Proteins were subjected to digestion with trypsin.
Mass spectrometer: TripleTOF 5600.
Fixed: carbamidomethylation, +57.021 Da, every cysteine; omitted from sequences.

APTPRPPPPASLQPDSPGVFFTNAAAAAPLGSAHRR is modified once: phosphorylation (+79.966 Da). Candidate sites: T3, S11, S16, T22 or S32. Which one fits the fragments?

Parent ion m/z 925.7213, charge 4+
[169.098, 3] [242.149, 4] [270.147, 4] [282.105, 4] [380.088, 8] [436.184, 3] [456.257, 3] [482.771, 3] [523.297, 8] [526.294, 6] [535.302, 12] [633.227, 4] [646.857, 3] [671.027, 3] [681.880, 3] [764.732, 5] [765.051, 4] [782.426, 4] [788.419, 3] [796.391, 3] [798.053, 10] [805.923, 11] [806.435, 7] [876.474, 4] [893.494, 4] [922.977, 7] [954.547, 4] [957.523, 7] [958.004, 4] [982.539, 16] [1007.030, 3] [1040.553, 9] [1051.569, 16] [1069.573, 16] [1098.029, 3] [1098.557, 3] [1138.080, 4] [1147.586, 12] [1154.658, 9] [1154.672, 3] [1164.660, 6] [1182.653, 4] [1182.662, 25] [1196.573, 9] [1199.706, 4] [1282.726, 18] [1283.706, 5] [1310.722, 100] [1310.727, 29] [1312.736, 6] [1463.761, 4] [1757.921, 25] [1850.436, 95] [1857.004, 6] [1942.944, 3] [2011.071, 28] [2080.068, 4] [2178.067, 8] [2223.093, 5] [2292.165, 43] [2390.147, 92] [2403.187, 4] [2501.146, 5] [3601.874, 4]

b12 at 1182.662, b13 at 1310.722 and y23 at 2390.147: consistent with S16, not with S11. It is S16, and not T22, that fits y16 2+ at 805.923, y17 at 1757.921 and y20 at 2011.071. Looking at b12 at 1182.662, b13 at 1310.722 and y23 at 2390.147, the match is with S16, not with T3. The modification lies on S16, hence APTPRPPPPASLQPDS[+79.9663]PGVFFTNAAAAAPLGSAHRR.

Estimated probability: 0.99
Peak identities:
| m/z | ion |
|---|---|
| 893.49 | y8 |
| 482.77 | y9 2+ |
| 681.88 | y14 2+ |
| 1463.76 | y15 |
| 805.92 | y16 2+ |
| 1757.92 | y17 |
| 1857.00 | y18 |
| 957.52 | y19 2+ |
| 2011.07 | y20 |
| 671.03 | y20 3+ |
| 2178.07 | y21 |
| 2390.15 | y23 |
| 169.10 | b2 |
| 270.15 | b3 |
| 523.30 | b5 |
| 456.26 | b9 2+ |
| 982.54 | b10 |
| 1069.57 | b11 |
| 535.30 | b11 2+ |
| 1182.66 | b12 |
| 1310.72 | b13 |
| 1942.94 | b19 |
| 876.47 | y8-NH3 |
| 2080.07 | y21-H3PO4 |
| 1040.55 | y21-H3PO4 2+ |
| 2292.17 | y23-H3PO4 |
| 2501.15 | y24-NH3 |
| 1051.57 | b11-H2O |
| 526.29 | b11-H2O 2+ |
| 1164.66 | b12-H2O |
| 646.86 | b13-H2O 2+ |
| 922.98 | b19-H3PO4 2+ |
| 242.15 | a3 |
| 954.55 | a10 |
| 1154.67 | a12 |
| 1282.73 | a13 |
| 1850.44 | prec 2+ |
| 380.09 | int. PDS[+79.9663] |
| 633.23 | int. PDS[+79.9663]PGV |